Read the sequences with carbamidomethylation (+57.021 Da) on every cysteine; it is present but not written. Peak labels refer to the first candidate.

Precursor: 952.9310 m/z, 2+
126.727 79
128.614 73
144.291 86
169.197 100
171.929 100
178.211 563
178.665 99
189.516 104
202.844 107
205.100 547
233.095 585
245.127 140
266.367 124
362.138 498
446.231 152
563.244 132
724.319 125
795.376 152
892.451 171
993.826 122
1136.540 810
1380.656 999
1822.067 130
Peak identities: 205.100 a2, 233.095 b2, 245.127 int PF, 362.138 b3, 446.231 y4, 724.319 y6, 795.376 y7, 1136.540 y10, 1380.656 y12
Ranking:
#1 TMEYPFPMLAYDANNK, highly likely
Modified residues: none
Chemical formula: C86H125N19O26S2
Theoretical neutral mass: 1903.8485 Da
Precursor mass error: -0.5 ppm
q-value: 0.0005
Neutral mass: 1903.847 Da
Specificity: one end was not made by the enzyme

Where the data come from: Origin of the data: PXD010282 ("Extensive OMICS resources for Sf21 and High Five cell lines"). The study's record names Spodoptera frugiperda and Trichoplusia ni. The sample: strain: High Five; material: cells; extract: tryptic peptides, high pH reversed-phase prefractionated; method: MaxQuant Andromeda peak list, HCD FTMS. Peptides were produced with trypsin as the protease. Charge deconvolution was applied to those fragments whose charge was readable.